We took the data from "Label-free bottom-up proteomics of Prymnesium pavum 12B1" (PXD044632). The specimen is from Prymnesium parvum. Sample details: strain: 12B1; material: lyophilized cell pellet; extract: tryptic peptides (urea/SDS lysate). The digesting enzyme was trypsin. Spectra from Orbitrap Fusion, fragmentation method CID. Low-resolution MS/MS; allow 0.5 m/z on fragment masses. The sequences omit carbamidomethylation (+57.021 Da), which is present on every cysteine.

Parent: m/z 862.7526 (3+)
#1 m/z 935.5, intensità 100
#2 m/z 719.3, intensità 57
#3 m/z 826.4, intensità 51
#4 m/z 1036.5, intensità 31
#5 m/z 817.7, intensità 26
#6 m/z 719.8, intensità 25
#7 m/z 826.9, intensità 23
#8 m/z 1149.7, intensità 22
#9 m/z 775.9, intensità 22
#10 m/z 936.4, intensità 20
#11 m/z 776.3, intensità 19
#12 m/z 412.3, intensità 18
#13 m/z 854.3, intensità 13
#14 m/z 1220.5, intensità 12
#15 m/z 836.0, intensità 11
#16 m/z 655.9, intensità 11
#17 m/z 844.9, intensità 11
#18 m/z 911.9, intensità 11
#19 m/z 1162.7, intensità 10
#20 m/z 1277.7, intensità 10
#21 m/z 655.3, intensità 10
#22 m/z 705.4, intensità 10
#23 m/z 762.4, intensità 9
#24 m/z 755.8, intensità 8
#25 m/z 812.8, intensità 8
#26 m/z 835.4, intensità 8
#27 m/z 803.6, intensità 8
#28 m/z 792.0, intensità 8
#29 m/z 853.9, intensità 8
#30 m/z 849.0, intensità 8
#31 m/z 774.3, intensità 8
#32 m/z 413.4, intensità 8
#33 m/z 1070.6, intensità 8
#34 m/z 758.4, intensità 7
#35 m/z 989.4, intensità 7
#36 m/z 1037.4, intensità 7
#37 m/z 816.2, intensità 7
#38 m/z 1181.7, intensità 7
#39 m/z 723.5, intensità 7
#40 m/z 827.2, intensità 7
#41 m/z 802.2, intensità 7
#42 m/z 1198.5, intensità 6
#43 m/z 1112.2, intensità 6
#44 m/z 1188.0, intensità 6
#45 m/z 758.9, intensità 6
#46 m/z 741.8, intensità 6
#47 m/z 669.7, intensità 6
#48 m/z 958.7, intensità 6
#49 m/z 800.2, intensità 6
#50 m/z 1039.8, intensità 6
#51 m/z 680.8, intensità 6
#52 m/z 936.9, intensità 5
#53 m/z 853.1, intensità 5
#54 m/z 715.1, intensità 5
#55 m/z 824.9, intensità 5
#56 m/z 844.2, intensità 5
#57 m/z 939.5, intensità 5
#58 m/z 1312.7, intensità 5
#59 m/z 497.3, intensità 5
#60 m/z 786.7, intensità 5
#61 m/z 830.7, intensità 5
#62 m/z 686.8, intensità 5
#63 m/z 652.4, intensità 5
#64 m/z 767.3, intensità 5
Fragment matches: b12++ = 655.3, y6-H2O = 705.4, b14++ = 719.3, y6 = 723.5, b15++ = 775.9, b16-H2O++ = 817.7, b16++ = 826.4, y8 = 935.5, y8 iso1 = 936.4, y9 = 1036.5, y9 iso1 = 1037.4, y20++ = 1070.6, y10 = 1149.7, b11 = 1162.7, b23++ or y11 = 1220.5, y12 = 1277.7
Proposed peptides: {"LVAYHEAGHAIM(ox)GALTPDYDQVAK": 0.90}
Modifications: oxidation on M12 | Calculated monoisotopic mass: 2585.2584 Da | Mass error: -8.7 ppm | Share of listed intensity explained: 51% | Bond coverage: 7 of 23 | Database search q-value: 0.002 | Protein match: AAA+ ATPase domain-containing protein (AB1Y20_006266, A0AB34J1D8) | Position in protein: 461-484 | Precursor neutral mass: 2585.236 Da